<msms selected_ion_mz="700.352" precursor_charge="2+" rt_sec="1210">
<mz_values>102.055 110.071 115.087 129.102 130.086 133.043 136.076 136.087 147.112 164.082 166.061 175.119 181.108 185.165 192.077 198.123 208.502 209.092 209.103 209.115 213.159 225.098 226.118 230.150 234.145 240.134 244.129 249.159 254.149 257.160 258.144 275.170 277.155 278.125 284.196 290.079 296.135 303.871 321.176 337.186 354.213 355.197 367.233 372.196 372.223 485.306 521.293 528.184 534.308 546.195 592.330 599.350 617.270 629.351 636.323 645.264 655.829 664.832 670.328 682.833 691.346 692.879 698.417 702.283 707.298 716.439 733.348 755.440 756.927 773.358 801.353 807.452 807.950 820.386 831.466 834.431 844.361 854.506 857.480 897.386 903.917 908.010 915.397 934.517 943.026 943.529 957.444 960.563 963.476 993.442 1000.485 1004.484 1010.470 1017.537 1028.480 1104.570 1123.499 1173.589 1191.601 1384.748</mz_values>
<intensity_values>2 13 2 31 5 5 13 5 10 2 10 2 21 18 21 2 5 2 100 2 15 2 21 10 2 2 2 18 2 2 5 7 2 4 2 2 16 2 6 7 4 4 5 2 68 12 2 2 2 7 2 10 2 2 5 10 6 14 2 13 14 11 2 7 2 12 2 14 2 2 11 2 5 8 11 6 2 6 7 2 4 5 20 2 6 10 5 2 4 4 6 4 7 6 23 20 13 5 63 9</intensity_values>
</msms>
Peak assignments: 147.112 y1 +K, 275.170 y2 +Q, 372.223 y3 +P, 485.306 y4 +L, 599.350 y5 +N, 698.417 y6 +V, 755.440 y7 +G, 854.506 y8 +V, 1017.537 y9 +M[Dioxidation], 1104.570 y10 +S, 1191.601 y11 +S, 664.832 y12 2+ +H, 209.103 b2 +AH, 296.135 b3 +S, 546.195 b5 +SM[Dioxidation], 645.264 b6 +V, 702.283 b7 +G, 801.353 b8 +V, 915.397 b9 +N, 1028.480 b10 +L, 129.102 y1-H2O, 130.086 y1-NH3, 257.160 y2-H2O, 258.144 y2-NH3, 354.213 y3-H2O, 355.197 y3-NH3, 1173.589 y11-H2O, 655.829 y12-H2O 2+, 278.125 b3-H2O, 528.184 b5-H2O, 897.386 b9-H2O, 1010.470 b10-H2O, 181.108 a2, 617.270 a6, 773.358 a8, 1000.485 a10, 691.346 p-H2O 2+, 198.123 internal PQ-CO, 225.098 internal HS, 226.118 internal PQ, 110.071 imm(H)
Leading candidate: AHSSM[Dioxidation]VGVNLPQK
Conf.: fairly high, 90%
Modifications: dioxidation on M5; Formula: C58H98N18O20S; Calculated monoisotopic mass: 1398.6925 Da; Intensity explained: 64%; Backbone bonds with an ion: 12 of 12; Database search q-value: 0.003; From protein: Phosphoglycerate kinase 1 (PGK1, P00558); Position in protein: 172-184; Taxon: Homo sapiens; Neutral mass: 1398.689 Da

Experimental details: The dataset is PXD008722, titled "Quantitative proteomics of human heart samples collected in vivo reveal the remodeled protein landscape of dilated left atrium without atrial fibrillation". Taxon: Homo sapiens. Experimental condition: material: right atrium biopsy; clinical group: mitral valve regurgitation; fraction: 4. Proteins were cut into peptides with trypsin. Run on Q Exactive, fragmented with HCD.